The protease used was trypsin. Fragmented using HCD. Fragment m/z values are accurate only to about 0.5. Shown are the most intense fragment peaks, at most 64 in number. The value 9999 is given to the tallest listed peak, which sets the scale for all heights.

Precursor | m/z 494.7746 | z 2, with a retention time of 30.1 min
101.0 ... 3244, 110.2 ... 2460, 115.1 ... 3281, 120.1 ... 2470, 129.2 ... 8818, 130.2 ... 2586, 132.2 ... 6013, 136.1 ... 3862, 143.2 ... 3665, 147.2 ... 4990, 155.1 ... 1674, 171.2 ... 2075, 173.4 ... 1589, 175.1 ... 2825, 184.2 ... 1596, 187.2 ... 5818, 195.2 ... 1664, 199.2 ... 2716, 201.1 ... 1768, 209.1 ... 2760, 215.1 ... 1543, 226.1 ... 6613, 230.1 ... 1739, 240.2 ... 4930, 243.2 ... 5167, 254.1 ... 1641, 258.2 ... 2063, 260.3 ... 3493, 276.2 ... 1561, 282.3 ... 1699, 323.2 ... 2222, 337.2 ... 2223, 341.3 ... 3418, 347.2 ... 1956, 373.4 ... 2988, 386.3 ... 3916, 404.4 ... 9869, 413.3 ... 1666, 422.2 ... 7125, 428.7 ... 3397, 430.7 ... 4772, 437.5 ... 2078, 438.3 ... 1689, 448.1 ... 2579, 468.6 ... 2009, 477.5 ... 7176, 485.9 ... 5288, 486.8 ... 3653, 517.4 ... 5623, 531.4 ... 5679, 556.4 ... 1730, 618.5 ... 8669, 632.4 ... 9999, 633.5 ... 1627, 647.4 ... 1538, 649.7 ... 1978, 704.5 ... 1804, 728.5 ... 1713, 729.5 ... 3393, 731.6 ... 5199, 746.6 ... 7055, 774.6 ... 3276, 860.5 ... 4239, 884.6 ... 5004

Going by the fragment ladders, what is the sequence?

The precursor at m/z 494.7746, charge 2+, has a neutral mass of 987.535 Da.

y ions in order from the C-terminus, measured from water plus a proton (19.018):
y1 147.2: +128.2 = K/Q
y2 260.3: +113.1 = L/I
y3 347.2: +86.9 = S
y4 404.4: +57.2 = G
y5 517.4: +113.0 = L/I
y6 618.5: +101.1 = T
y7 746.6: +128.1 = K/Q
From: last y ion; to: whole peptide (MH+); difference: 241.9 = a gap that could be E + L/I, or K/Q + N

b ladder, read from the N-terminal end, beginning with a proton (1.007):
b2 243.2: +242.2 = a gap that could be E + L/I, or K/Q + N
b 729.5: +486.3 = a gap, not read here
Step from the final b ion to the whole peptide (MH+ - H2O): 241.0 = a gap that could be K/Q + L/I

From these steps alone: (242.2 Da)(K/Q)TLGSL(K/Q). L stands for leucine or isoleucine, which have the same mass.

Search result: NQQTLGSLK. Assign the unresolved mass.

NQ accounts for the 242.2 gap (calc. 242.102).
Whole peptide: calculated 987.535 Da, measured 987.535.

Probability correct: 99%
Peak labels: 129.2 -> y1-H2O, 147.2 -> y1, 226.1 -> b2-NH3, 243.2 -> b2, 260.3 -> y2, 347.2 -> y3, 404.4 -> y4, 485.9 -> precursor-H2O²⁺, 517.4 -> y5, 618.5 -> y6, 728.5 -> y7-H2O, 729.5 -> b7, 746.6 -> y7